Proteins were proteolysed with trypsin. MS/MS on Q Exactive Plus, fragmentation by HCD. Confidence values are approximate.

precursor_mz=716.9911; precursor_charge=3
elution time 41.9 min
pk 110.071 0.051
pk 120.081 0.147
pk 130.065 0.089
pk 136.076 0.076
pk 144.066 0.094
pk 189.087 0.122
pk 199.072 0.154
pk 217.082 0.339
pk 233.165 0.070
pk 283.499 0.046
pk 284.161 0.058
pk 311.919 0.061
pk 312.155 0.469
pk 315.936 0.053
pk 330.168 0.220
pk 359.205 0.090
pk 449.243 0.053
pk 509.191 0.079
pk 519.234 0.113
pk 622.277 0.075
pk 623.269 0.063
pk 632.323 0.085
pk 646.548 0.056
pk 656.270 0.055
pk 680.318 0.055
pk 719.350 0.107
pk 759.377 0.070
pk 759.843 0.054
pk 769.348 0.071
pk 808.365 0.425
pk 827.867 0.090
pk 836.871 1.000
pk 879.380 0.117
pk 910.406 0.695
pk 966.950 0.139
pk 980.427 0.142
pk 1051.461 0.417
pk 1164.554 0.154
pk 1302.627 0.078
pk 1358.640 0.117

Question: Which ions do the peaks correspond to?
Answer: 359.21 -> y(3)+, 519.23 -> y(4)+, 632.32 -> y(5)+, 719.35 -> y(6)+, 879.38 -> y(7)+, 980.43 -> y(8)+, 1051.46 -> y(9)+, 1164.55 -> y(10)+, 1358.64 -> y(12)+, 759.84 -> y(13)++, 808.37 -> y(14)++, 836.87 -> y(15)++, 910.41 -> y(16)++, 966.95 -> y(17)++, 217.08 -> b(2)+, 330.17 -> b(3)+, 827.87 -> y(15)-H2O++, 199.07 -> b(2)-H2O+, 312.16 -> b(3)-H2O+, 189.09 -> a(2)+, 110.07 -> imm H, 120.08 -> imm F

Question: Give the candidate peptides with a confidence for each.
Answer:
- DTLFGPC[+57.0215]GHIATC[+57.0215]SLC[+57.0215]SPR: confident, 99%